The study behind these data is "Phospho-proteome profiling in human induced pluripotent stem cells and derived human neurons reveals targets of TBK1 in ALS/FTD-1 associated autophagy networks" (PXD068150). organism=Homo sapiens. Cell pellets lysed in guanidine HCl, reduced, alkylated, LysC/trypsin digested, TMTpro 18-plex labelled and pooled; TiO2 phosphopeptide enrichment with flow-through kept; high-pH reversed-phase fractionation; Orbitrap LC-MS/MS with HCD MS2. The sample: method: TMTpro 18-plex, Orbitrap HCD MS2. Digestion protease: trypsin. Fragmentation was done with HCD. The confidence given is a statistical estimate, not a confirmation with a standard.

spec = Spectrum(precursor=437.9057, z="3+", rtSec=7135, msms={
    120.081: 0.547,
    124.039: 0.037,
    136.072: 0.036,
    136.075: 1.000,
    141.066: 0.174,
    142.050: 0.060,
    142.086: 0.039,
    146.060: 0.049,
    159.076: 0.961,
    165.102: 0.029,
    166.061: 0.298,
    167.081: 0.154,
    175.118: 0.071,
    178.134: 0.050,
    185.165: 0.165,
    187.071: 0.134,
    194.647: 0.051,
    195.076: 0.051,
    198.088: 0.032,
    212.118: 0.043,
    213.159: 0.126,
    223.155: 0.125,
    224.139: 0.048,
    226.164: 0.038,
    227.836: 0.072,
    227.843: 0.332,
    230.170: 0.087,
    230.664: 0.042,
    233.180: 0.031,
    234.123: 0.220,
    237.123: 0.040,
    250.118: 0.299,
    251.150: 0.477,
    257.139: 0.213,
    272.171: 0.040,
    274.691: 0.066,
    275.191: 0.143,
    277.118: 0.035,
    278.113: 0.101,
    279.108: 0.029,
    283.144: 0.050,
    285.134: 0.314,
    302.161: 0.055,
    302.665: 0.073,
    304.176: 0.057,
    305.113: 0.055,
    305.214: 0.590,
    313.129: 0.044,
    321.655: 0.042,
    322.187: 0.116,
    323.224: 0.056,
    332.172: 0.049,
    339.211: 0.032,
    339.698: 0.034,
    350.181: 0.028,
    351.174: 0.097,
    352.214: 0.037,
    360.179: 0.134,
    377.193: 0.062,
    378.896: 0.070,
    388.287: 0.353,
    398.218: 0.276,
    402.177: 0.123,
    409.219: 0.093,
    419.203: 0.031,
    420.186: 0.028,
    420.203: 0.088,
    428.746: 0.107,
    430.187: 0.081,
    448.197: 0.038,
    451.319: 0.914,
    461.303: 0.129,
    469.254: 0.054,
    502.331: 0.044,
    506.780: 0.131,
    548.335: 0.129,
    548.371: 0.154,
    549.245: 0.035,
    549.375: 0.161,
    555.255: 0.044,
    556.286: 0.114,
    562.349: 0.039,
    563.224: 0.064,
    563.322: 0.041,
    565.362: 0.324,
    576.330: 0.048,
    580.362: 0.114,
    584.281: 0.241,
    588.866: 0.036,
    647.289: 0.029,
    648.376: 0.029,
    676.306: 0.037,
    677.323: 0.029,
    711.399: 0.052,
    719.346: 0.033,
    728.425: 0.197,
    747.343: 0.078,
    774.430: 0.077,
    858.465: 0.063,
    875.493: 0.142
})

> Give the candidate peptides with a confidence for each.
DAIHFYNK[TMTpro]
P(correct): 99%
Lower-ranked matches: none found

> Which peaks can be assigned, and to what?
451.319 -> y1, 226.164 -> y1^2, 565.362 -> y2, 728.425 -> y3, 875.493 -> y4, 506.780 -> y5^2, 563.322 -> y6^2, 187.071 -> b2, 584.281 -> b5, 747.343 -> b6, 548.335 -> y2-17, 711.399 -> y3-17, 858.465 -> y4-17, 419.203 -> b4-18, 159.076 -> a2, 556.286 -> a5, 719.346 -> a6, 322.187 -> int(AIH), 398.218 -> int(IHF), 448.197 -> int(HFY), 469.254 -> int(AIHF), 120.081 -> imm(F), 136.075 -> imm(Y), 305.214 -> intact tag